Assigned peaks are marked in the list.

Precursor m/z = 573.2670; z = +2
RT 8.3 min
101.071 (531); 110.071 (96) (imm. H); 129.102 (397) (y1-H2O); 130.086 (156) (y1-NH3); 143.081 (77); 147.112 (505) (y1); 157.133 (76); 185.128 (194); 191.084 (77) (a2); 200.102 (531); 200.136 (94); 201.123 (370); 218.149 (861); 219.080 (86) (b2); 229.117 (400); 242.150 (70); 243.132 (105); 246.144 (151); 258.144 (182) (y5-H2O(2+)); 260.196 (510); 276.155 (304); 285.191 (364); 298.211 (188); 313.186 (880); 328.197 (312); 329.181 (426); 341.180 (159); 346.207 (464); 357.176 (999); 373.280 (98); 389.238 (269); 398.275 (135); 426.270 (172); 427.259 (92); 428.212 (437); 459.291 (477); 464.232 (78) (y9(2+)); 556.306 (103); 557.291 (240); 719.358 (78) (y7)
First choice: SMAHDASEAVK
Probability correct: 90%
Modified residues: none; Molecular formula: C46H76N14O18S; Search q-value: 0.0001; Observed mass: 1144.519 Da; Order not fixed by the main ion series: S1-M2, A3-H4, D5-V10

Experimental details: The specimen is from Arabidopsis thaliana. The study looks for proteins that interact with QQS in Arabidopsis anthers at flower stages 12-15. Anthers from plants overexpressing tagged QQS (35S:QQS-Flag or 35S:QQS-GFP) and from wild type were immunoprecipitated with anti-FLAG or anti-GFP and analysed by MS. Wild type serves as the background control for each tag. Experimental condition: material: anthers; time: flower stage 12-15; genotype: wild type; extract: anti-FLAG immunoprecipitation. Digestion of the proteins employed trypsin. Which instrument and fragmentation? LTQ and HCD.